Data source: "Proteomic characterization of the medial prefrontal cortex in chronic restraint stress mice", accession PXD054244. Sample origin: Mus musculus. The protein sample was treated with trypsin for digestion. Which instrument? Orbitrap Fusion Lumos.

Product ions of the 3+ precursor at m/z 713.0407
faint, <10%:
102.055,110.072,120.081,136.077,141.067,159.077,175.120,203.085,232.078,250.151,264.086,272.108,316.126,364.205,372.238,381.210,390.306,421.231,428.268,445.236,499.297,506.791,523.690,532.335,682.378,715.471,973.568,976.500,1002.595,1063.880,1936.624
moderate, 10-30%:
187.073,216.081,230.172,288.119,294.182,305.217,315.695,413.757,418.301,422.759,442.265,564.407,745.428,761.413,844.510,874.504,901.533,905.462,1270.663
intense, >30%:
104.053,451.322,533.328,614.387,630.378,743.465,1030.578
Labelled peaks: Imm-E 102.055, Imm-M 104.053, Imm-Y 136.077, internal-TG-H2O 141.067, internal-TG 159.077, internal-GE 187.073, internal-MA 203.085, internal-AC[Carbamidomethyl] 232.078, internal-TGE 288.119, whole tag 305.217, a1 390.306, b1 418.301, y1 451.322, b2 533.328, y2 614.387, b3 630.378, a4 715.471, b4 743.465, y3 745.428, b5 844.510, b6 901.533, y4 905.462, y5 976.500, b7 1030.578
Peptide call: [TMTpro]-LDPLTGEMAC[Carbamidomethyl]MYK[TMTpro] - confident
Calculated mass: 2136.0915 Da
Error: +4.1 ppm
Explained intensity: 66%
Bond coverage: 12 of 12